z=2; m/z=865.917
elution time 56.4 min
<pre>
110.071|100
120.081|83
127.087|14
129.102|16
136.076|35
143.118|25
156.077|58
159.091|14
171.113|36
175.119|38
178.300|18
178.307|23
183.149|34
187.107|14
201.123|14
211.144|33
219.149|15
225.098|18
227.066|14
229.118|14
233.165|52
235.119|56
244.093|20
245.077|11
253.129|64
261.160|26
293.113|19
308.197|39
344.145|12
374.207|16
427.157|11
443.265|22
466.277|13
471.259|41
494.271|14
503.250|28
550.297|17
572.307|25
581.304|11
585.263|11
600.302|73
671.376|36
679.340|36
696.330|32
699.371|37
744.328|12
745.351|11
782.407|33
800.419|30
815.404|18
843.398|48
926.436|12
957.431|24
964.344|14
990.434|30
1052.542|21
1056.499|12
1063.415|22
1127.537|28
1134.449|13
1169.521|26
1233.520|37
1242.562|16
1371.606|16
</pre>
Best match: IFVEDAVYDEFVER (0.99)
Modified residues: none
Formula: C80H115N17O26
Share of listed intensity explained: 25%
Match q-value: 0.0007
Taxon: Scylla paramamosain
Residues whose order the peaks leave open: I1-F2, Y8-D9, F11-E13
What each peak is: 175.119 = y1, 550.297 = y4, 679.340 = y5, 957.431 = y7, 1056.499 = y8, 1127.537 = y9, 1242.562 = y10, 1371.606 = y11, 261.160 = b2, 471.259 = b4-H2O, 233.165 = a2, 344.145 = int(VED), 120.081 = imm. F, 136.076 = imm. Y

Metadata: Taxonomy: Scylla paramamosain. The peptides result from digestion with trypsin. Spectra were recorded on Orbitrap Fusion Lumos using HCD fragmentation.